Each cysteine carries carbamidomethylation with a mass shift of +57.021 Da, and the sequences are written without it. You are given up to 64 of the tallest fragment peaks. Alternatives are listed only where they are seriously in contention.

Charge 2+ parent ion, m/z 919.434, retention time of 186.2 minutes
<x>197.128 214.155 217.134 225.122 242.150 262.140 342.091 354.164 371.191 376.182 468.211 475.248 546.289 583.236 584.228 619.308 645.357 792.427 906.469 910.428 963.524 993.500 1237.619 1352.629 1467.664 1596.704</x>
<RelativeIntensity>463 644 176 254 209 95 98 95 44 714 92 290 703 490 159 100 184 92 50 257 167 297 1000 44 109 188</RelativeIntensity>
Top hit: QLEDDPFSNFVAVNDK
Confidence: 99%
Also possible: n/a
Chemical formula: C81H120N20O29
Neutral mass: 1836.853 Da
Annotated peaks: y11 at 1237.619; y3 at 376.182; y5 at 546.289; a2 at 214.155; b5-H2O at 583.236; y9 at 993.500; y4 at 475.248; p-H2O²⁺ at 910.428; b2-NH3 at 225.122; b2 at 242.150; y14 at 1596.704; y6 at 645.357; b5-NH3 at 584.228; y13 at 1467.664; y11²⁺ at 619.308; y2 at 262.140; b3-NH3 at 354.164; b4-H2O at 468.211; y7 at 792.427; y8 at 906.469; b3 at 371.191; y12 at 1352.629

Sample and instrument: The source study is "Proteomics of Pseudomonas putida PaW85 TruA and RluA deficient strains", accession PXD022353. The sample was taken from Pseudomonas putida KT2440. Recorded for this sample: strain: PaW85 (KT2440 isogenic); material: whole cells; genotype: truA deletion; medium: M9 glucose + casamino acids; time: mid-log phase. Proteolysis: trypsin. The measurements were made on LTQ Orbitrap XL.